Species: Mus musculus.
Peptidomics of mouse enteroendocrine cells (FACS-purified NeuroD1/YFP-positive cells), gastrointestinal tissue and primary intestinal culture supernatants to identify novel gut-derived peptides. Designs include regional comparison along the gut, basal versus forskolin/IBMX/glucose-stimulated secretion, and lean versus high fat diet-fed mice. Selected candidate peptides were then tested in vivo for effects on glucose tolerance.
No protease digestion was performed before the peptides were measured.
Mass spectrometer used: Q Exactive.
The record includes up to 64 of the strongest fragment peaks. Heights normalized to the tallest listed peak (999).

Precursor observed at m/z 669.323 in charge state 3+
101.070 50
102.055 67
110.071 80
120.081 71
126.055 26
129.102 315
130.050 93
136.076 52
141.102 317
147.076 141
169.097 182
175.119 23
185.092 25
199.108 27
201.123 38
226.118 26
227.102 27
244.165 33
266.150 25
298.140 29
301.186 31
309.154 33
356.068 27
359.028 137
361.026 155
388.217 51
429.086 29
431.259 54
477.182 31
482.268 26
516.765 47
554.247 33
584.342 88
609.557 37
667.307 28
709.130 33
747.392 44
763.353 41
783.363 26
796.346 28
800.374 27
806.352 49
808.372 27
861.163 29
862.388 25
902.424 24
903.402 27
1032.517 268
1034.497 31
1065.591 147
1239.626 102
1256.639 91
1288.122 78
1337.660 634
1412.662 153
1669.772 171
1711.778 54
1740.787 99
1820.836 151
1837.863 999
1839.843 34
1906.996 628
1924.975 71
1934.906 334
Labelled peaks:
244.165 → y2+
301.186 → y3+
388.217 → y4+
584.342 → y6+
747.392 → y7+
1032.517 → y10+
516.765 → y10++
763.353 → y14++
1669.772 → y16+
1740.787 → y17+
1837.863 → y18+
1934.906 → y19+
169.097 → b2+
266.150 → b3+
129.102 → y1-H2O+
783.363 → y15-NH3++
862.388 → y17-NH3++
1820.836 → y18-NH3+
141.102 → a2+
101.070 → Imm-Q
110.071 → Imm-H
136.076 → Imm-Y
Rank 1: APPASGNQNHPGMYPVSGPK (high)
Molecular formula: C87H132N26O27S; Calculated mass: 2004.9476 Da; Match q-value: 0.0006; Protein match: Lipoma-preferred partner homolog (Lpp, Q8BFW7); Organism: Mus musculus; Measured neutral mass: 2004.947 Da